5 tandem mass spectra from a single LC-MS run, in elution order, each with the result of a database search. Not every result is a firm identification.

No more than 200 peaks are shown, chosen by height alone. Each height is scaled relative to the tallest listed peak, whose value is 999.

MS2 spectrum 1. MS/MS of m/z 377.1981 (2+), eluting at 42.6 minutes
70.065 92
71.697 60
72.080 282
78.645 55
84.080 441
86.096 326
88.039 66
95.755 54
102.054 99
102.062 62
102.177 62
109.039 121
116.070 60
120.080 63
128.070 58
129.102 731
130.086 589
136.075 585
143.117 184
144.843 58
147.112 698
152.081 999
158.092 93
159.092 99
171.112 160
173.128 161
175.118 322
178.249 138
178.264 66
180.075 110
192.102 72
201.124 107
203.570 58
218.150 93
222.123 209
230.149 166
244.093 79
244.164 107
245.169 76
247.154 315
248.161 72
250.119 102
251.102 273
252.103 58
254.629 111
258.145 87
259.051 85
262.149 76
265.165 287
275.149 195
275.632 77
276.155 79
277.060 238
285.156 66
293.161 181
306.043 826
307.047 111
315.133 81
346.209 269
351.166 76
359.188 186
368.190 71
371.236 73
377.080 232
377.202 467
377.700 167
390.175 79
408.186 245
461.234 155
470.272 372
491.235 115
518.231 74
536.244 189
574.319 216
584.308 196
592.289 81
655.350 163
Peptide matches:
* [Acetyl]-HIDAGAK (prob. 90%)
PTMs: acetylation on the N-terminus; Monoisotopic mass: 752.3817 Da
Fragment ions: 84.08 (Imm-K-NH3) | 86.10 (Imm-L/I) | 88.04 (Imm-D) | 129.10 (y1-H2O) | 130.09 (y1-NH3) | 147.11 (y1) | 152.08 (a1) | 180.08 (b1) | 201.12 (y2-NH3) | 218.15 (y2) | 244.09 (int. DAG) | 258.15 (y3-NH3) | 265.17 (a2) | 275.15 (b2-H2O) | 276.16 (b2-H2O isotope) | 293.16 (b2) | 346.21 (y4) | 368.19 (p-H2O 2+) | 390.18 (b3-H2O) | 408.19 (b3) | 461.23 (y5) | 518.23 (b5-H2O) | 536.24 (b5) | 574.32 (y6)

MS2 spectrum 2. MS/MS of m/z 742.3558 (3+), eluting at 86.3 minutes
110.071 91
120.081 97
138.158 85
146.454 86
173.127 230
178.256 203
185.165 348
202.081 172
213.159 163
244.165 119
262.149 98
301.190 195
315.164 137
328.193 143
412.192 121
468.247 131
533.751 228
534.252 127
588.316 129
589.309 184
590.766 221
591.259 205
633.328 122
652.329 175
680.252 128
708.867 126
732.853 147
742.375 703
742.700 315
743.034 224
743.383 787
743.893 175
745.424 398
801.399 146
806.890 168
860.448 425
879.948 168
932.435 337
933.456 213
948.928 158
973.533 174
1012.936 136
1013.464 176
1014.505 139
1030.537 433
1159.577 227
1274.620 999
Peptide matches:
* SIEHYALHDNIMEEIEGPK (prob. 85%)
PTMs: none; Monoisotopic mass: 2224.0470 Da; Cleavage: one end was not made by the enzyme
Fragment ions: 110.07 (Imm-H) | 173.13 (a2) | 244.17 (y2) | 301.19 (y3) | 533.75 (b9 2+) | 534.25 (b9 2+ isotope) | 590.77 (b10 2+) | 801.40 (y7) | 932.44 (y8) | 933.46 (b8-H2O) | 1159.58 (y10)

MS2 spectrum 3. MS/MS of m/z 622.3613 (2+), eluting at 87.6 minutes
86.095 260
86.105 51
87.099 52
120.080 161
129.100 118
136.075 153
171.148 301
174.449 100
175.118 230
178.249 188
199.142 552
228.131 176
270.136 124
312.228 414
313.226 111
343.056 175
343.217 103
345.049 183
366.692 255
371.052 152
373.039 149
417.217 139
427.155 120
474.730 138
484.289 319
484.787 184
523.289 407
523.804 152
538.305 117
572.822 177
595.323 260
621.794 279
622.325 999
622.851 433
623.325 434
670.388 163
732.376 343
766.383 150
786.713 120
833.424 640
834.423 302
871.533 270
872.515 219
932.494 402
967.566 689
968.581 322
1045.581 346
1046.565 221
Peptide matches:
* VVLVTHGIYSR (prob. 99%)
PTMs: none; Monoisotopic mass: 1242.7085 Da; Cleavage: one end was not made by the enzyme
Fragment ions: 86.10 (Imm-L/I) | 87.10 (Imm-L/I isotope) | 136.08 (Imm-Y) | 171.15 (a2) | 175.12 (y1) | 199.14 (b2) | 312.23 (b3) | 366.69 (y6 2+) | 417.22 (y7 2+) | 523.29 (y9 2+) | 572.82 (y10 2+) | 595.32 (y5) | 732.38 (y6) | 833.42 (y7) | 834.42 (y7 isotope) | 932.49 (y8) | 1045.58 (y9)

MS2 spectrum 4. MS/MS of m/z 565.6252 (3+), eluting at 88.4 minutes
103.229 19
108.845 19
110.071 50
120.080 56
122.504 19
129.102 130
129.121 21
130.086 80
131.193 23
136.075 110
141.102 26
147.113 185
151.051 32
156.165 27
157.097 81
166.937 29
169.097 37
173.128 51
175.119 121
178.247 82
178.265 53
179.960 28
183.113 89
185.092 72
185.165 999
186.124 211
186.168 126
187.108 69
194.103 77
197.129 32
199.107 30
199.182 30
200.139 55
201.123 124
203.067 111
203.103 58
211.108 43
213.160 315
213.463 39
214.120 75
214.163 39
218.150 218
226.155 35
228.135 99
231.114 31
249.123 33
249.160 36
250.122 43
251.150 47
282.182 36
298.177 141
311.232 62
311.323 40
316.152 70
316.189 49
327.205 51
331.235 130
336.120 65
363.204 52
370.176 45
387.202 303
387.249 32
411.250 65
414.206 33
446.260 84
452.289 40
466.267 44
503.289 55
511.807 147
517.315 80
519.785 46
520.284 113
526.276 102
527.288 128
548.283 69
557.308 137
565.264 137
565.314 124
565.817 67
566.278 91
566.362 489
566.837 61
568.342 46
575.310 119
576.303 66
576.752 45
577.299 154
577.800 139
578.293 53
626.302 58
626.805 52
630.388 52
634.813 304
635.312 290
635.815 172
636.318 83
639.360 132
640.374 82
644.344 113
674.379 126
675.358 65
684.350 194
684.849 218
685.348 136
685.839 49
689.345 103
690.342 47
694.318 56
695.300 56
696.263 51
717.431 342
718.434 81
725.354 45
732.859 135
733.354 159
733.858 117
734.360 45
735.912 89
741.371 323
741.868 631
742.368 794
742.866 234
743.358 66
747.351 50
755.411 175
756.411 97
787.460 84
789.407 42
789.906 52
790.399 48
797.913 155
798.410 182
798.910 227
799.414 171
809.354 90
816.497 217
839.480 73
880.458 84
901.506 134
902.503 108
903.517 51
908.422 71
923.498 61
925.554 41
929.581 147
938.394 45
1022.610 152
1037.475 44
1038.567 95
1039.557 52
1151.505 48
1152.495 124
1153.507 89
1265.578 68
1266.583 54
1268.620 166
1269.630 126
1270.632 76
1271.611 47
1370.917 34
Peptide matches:
* VLN[Deamidated]VDDHNLVEDLAK (prob. 90%)
PTMs: deamidation on N3; Monoisotopic mass: 1693.8523 Da
Fragment ions: 110.07 (Imm-H) | 129.10 (y1-H2O) | 130.09 (y1-NH3) | 147.11 (y1) | 185.17 (a2) | 186.17 (a2 isotope) | 200.14 (y2-H2O) | 201.12 (y2-NH3) | 213.16 (b2) | 214.16 (b2 isotope) | 218.15 (y2) | 327.21 (int. NLV) | 331.24 (y3) | 446.26 (y4) | 519.79 (y9 2+) | 575.31 (y5) | 577.30 (y10 2+) | 577.80 (y10 2+ isotope) | 626.30 (y11-NH3 2+) | 626.81 (y11-NH3 2+ isotope) | 634.81 (y11 2+) | 635.31 (y11 2+ isotope) | 635.82 (y11 2+ 2nd isotope) | 636.32 (y11 2+ 3rd isotope) | 674.38 (y6) | 684.35 (y12 2+) | 684.85 (y12 2+ isotope) | 685.35 (y12 2+ 2nd isotope) | 732.86 (y13-H2O 2+) | 733.35 (y13-NH3 2+) | 733.86 (y13-NH3 2+ isotope) | 734.36 (y13-NH3 2+ 2nd isotope) | 741.87 (y13 2+) | 742.37 (y13 2+ isotope) | 742.87 (y13 2+ 2nd isotope) | 787.46 (y7) | 789.41 (y14-H2O 2+) | 789.91 (y14-NH3 2+) | 798.41 (y14 2+) | 798.91 (y14 2+ isotope) | 799.41 (y14 2+ 2nd isotope) | 901.51 (y8) | 902.50 (y8 isotope) | 908.42 (b8) | 1038.57 (y9) | 1268.62 (y11) | 1269.63 (y11 isotope) | 1270.63 (y11 2nd isotope)

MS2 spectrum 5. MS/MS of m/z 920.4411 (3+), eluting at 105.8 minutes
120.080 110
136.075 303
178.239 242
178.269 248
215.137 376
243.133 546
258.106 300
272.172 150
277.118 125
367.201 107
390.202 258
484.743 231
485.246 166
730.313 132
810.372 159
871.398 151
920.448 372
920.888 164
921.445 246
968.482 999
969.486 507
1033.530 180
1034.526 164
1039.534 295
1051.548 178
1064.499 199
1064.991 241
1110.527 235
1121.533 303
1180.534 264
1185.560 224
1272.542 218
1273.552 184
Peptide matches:
* LEFELTDSLSDITYAAPYQNVGYK + a sodium ion in place of a proton (+21.982 Da) (site open) (prob. 40%)
Fragment ions: 120.08 (Imm-F) | 136.08 (Imm-Y) | 215.14 (a2) | 243.13 (b2) | 277.12 (int. EF) | 367.20 (y3) | 390.20 (b3) | 484.74 (y8 2+) | 485.25 (y8 2+ isotope) | 968.48 (y8) | 969.49 (y8 isotope) | 1039.53 (y9) | 1064.50 (y19 2+) | 1185.56 (y21 2+) | 1272.54 (b11) | 1273.55 (b11 isotope)

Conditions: Yeast (Saccharomyces cerevisiae) strains expressing HA-tagged Tom40 or a Tom40-18 variant were compared with a pdr5-deletion strain carrying the empty p426-ADH vector, four replicates each. The design likely probes proteins associated with the mitochondrial outer membrane translocase Tom40. Sample details: organism: Saccharomyces cerevisiae. The protein sample was treated with trypsin for digestion. Acquired with HCD fragmentation.